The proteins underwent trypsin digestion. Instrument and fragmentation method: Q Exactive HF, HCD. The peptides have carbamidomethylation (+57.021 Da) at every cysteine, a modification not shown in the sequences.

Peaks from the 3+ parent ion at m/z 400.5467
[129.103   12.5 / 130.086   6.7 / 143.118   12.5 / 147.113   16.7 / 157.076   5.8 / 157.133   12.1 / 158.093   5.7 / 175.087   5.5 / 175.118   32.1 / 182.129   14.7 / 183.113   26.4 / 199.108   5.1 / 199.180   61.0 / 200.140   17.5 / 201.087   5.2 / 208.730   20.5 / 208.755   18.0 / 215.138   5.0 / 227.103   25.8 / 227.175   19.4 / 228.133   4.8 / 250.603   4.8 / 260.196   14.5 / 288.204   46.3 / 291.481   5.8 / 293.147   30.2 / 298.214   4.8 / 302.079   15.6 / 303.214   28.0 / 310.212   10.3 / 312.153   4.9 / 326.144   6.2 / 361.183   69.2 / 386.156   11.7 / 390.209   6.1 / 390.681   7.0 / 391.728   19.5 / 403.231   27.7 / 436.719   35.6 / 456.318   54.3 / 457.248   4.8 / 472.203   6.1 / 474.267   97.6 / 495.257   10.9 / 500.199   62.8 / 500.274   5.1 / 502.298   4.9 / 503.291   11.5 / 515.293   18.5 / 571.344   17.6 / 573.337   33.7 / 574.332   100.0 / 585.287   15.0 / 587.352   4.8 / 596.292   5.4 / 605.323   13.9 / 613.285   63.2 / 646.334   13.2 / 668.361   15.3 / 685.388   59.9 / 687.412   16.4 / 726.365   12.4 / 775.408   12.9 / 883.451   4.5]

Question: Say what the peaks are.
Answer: 175.118 y1; 361.183 y3; 474.267 y4; 587.352 y5; 386.156 b3; 500.199 b4; 250.603 b4(2+); 613.285 b5; 726.365 b6; 158.093 y1-17; 472.203 a4; 585.287 a5

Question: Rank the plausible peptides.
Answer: (pyro)-QHHNLLIGER, probability 0.99